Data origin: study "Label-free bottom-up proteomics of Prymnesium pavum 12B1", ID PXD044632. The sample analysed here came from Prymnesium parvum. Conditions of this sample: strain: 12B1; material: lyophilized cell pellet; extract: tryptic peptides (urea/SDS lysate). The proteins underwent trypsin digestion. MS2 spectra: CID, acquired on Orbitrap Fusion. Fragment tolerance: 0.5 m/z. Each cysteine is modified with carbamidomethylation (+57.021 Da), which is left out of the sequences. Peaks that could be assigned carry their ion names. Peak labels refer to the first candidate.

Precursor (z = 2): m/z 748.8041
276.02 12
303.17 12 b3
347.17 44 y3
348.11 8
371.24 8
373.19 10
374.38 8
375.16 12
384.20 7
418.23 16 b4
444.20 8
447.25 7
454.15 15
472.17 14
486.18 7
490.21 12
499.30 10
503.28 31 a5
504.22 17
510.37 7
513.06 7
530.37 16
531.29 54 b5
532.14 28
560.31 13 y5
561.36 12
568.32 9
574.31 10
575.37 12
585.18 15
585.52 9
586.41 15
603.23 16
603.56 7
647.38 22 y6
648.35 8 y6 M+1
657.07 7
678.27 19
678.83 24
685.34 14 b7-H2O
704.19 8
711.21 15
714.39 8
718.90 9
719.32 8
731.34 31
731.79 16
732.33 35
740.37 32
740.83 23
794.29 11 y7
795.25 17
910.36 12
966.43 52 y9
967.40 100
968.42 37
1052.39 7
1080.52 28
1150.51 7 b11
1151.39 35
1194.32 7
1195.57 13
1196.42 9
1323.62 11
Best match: AACDIGDM[Oxidation]SNVGDR
Match probability: 0.99
Not ruled out: -
Modifications: oxidation on M8 | Molecular formula: C56H93N19O25S2 | Mass error: -6.3 ppm | Intensity explained: 26% | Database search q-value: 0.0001 | Protein match: Dynactin subunit 6 (AB1Y20_013688, A0AB34IHC6) | Organism: Prymnesium parvum | Residues whose order the peaks leave open: A1-C3, G6-D7, N10-V11, G12-R14